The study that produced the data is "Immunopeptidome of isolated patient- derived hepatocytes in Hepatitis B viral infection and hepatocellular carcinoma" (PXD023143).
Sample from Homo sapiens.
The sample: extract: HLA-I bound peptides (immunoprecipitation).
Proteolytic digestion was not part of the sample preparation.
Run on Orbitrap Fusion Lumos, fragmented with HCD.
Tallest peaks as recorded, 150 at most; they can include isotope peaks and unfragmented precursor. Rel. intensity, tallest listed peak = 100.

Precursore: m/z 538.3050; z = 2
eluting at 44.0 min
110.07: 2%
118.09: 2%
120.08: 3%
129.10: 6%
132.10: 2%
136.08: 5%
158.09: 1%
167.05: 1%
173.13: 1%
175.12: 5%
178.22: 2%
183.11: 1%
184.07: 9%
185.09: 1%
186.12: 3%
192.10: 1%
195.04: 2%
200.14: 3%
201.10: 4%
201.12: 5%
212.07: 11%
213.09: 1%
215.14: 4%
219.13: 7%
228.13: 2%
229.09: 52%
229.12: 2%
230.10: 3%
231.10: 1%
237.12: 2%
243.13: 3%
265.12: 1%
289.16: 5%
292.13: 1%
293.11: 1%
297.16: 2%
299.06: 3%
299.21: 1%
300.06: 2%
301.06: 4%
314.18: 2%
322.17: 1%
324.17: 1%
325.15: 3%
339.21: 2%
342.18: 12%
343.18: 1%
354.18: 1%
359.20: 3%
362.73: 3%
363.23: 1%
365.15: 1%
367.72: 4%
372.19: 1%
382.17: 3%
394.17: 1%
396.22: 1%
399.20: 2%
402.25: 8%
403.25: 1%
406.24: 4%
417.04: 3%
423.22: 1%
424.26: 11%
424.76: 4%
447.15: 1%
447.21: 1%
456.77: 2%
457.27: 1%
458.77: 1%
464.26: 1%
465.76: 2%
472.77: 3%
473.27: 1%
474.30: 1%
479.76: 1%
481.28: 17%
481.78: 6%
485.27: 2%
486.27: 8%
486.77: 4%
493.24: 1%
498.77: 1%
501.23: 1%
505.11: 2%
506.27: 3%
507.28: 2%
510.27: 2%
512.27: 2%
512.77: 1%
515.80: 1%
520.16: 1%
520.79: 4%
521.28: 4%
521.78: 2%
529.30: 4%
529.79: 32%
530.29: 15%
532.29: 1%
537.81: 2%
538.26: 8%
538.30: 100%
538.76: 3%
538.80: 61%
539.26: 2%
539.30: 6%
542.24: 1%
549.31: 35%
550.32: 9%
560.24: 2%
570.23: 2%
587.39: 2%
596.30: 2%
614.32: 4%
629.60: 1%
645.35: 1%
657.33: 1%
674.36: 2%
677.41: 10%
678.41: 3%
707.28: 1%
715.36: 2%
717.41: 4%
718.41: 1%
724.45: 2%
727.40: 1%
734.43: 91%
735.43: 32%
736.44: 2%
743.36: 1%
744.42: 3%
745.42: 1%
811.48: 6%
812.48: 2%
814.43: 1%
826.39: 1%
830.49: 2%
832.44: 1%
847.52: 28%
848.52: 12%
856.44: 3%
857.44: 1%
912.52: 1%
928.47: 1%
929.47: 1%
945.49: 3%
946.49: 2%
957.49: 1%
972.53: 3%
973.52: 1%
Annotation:
175.12: y1 +R
289.16: y2 +N
402.25: y3 +L
549.31: y4 +F
677.41: y5 +K
339.21: y5 2+
734.43: y6 +G
367.72: y6 2+
847.52: y7 +I
424.26: y7 2+
481.28: y8 2+ +N
229.09: b2 +NN
342.18: b3 +I
399.20: b4 +G
674.36: b6 +KF
158.09: y1-NH3
532.29: y4-NH3
717.41: y6-NH3
359.20: y6-NH3 2+
830.49: y7-NH3
472.77: y8-NH3 2+
212.07: b2-NH3
324.17: b3-H2O
325.15: b3-NH3
382.17: b4-NH3
510.27: b5-NH3
657.33: b6-NH3
201.10: a2
314.18: a3
529.30: p-H2O 2+
529.79: p-NH3 2+
538.30: p 2+
186.12: internal GK
200.14: internal NI-CO
228.13: internal NI
299.21: internal IGK
120.08: imm F
230.10: b2 isotope
343.18: b3 isotope
403.25: y3 isotope
424.76: y7 2+ isotope
473.27: y8-NH3 2+ isotope
481.78: y8 2+ isotope
530.29: p-NH3 2+ isotope
538.80: p 2+ isotope
539.30: p 2+ 2nd isotope
550.32: y4 isotope
678.41: y5 isotope
718.41: y6-NH3 isotope
735.43: y6 isotope
736.44: y6 2nd isotope
848.52: y7 isotope
Sequence: NNIGKFLNR
Probability: 0.99
Modifications: none | Monoisotopic mass: 1074.5934 Da | Precursor mass error: +1.9 ppm | Explained intensity: 75% | Backbone bonds with an ion: 8 of 8 | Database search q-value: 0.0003 | Taxon: Homo sapiens | Residues whose order the peaks leave open: none